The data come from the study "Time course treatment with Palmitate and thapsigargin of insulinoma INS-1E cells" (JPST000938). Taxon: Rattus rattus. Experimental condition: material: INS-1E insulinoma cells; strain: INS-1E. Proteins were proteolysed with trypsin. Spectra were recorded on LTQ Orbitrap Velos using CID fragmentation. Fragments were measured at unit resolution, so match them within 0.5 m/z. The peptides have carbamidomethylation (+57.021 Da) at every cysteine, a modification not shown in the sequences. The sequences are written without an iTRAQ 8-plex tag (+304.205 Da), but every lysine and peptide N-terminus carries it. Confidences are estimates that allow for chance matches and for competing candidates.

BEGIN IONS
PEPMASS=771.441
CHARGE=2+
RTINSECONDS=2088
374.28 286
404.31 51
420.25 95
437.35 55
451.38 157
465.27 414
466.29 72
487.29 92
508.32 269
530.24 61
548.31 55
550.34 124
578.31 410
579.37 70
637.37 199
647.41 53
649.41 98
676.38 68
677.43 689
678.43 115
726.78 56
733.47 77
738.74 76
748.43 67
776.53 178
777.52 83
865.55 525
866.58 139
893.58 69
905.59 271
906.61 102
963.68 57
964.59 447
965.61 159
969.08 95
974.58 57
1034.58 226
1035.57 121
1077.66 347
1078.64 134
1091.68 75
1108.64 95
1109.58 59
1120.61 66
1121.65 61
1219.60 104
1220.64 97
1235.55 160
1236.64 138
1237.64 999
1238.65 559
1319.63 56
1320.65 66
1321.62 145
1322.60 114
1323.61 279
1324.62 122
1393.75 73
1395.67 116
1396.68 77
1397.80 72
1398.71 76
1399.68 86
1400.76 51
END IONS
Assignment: CIVVEEGK, probability 99%
Mods: only the fixed ones
Monoisotopic mass: 1540.8744 Da
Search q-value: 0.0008
Annotation: 451.38 is y1, 508.32 is y2, 637.37 is y3, 865.55 is y5, 964.59 is y6, 1077.66 is y7, 465.27 is b1, 578.31 is b2, 677.43 is b3, 776.53 is b4, 905.59 is b5, 1034.58 is b6, 1091.68 is b7, 748.43 is y4-H2O, 437.35 is a1, 550.34 is a2, 649.41 is a3, 466.29 is b1 M+1, 579.37 is b2 M+1, 678.43 is b3 M+1, 777.52 is b4 M+1, 866.58 is y5 M+1, 906.61 is b5 M+1, 965.61 is y6 M+1, 1035.57 is b6 M+1, 1078.64 is y7 M+1